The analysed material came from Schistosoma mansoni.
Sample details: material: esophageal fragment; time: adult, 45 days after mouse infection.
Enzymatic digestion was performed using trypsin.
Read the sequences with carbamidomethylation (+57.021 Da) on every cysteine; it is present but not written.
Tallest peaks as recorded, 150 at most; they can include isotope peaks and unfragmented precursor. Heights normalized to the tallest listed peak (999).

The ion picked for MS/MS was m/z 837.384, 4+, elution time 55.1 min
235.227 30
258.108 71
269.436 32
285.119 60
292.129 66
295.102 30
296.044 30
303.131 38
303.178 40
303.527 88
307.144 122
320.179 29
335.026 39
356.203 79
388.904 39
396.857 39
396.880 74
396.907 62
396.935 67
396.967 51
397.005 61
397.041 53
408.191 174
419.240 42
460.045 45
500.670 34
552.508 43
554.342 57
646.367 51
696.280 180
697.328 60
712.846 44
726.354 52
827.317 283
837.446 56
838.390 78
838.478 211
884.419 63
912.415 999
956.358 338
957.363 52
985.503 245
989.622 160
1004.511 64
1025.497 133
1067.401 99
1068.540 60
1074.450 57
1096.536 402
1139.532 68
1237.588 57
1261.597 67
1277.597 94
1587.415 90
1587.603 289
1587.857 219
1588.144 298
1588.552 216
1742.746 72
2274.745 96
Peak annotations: int. QE 258.108, int. YQ 292.129, y_2 307.144, b_3 356.203, y_3 408.191, int. PLAH 419.240, int. PLAHNL 646.367, y_5 696.280, b_7 726.354, y_6 827.317, b_24(3+) 884.419, b_9 912.415, y_7 956.358, y_7+i 957.363, b_10 1025.497, y_8-17 1067.401, a_11 1068.540, b_11 1096.536
Peptide: ARQPASDGEIAPLAHNLTQEYQEMCQTCK
Conf.: 90%
Modifications: only the fixed ones | Molecular formula: C138H220N42O49S3 | Theoretical neutral mass: 3345.5176 Da | Matched intensity: 48% | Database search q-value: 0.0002 | Residues whose order the peaks leave open: A1-Q3, P4-D7, G8-E9, P12-Q22, C25-Q26, C28-K29